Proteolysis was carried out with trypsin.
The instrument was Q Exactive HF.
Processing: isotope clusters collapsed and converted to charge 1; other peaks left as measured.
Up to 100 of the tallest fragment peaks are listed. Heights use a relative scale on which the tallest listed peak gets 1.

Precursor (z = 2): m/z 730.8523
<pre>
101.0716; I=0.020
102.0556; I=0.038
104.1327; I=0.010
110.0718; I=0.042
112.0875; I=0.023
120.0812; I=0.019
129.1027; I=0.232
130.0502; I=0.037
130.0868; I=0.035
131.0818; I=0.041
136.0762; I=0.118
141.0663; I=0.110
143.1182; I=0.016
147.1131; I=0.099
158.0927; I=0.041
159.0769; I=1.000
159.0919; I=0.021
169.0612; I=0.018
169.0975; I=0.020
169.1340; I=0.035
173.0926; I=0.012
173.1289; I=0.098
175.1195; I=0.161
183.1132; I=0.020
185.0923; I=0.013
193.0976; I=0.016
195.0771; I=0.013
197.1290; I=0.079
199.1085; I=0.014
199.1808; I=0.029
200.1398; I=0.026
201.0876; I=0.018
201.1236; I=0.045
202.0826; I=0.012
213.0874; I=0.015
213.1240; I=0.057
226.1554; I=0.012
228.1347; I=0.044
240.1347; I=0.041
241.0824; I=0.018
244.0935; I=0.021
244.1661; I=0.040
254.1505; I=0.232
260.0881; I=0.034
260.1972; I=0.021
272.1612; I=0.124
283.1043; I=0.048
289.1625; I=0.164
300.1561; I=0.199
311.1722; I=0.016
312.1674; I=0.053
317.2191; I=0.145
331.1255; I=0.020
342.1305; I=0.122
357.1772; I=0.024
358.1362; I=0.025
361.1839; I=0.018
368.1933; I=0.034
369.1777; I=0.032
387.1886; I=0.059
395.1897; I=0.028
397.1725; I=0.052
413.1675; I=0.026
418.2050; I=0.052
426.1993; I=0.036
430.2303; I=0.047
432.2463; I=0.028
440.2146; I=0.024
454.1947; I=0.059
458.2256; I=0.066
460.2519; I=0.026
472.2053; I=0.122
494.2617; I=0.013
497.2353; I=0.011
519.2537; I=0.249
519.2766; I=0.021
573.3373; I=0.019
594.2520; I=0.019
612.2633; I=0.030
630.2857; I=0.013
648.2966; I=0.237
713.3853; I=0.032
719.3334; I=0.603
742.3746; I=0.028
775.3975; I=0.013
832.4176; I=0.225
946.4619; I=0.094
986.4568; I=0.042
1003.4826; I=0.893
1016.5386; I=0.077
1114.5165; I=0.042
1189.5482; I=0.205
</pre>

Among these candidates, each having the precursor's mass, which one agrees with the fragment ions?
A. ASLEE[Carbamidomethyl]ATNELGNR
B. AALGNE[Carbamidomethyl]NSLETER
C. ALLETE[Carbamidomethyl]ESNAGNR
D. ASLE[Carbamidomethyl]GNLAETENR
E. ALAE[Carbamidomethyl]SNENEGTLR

D = ASLE[Carbamidomethyl]GNLAETENR.

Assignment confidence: fairly confident
Annotated peaks:
  159.0769 b2
  1003.4826 y9
  719.3334 y6
  519.2537 y4
  648.2966 y5
  254.1505 b3-18
  832.4176 y7
  1189.5482 y10
  300.1561 int LE[Carbamidomethyl]
  289.1625 y2
  175.1195 y1
  272.1612 b3
  141.0663 b2-18
  173.1289 int SL-28
  946.4619 y8
  458.2256 b4
  387.1886 int SLE[Carbamidomethyl]
  418.2050 y3
  430.2303 a4
  201.1236 int SL
  228.1347 int NL
  986.4568 y9-17
  131.0818 a2
  158.0927 y1-17
  244.1661 a3
  102.0556 Imm-E
  369.1777 int SLE[Carbamidomethyl]-18
  612.2633 b6-17
  742.3746 b7
  200.1398 int NL-28
  358.1362 int E[Carbamidomethyl]GN
  440.2146 b4-18
  357.1772 int LE[Carbamidomethyl]G
  112.0875 Imm-R-17
  244.0935 int E[Carbamidomethyl]G
  183.1132 int SL-18
  201.0876 int AE
  630.2857 y5-18
  173.0926 int AE-28
  497.2353 b5-18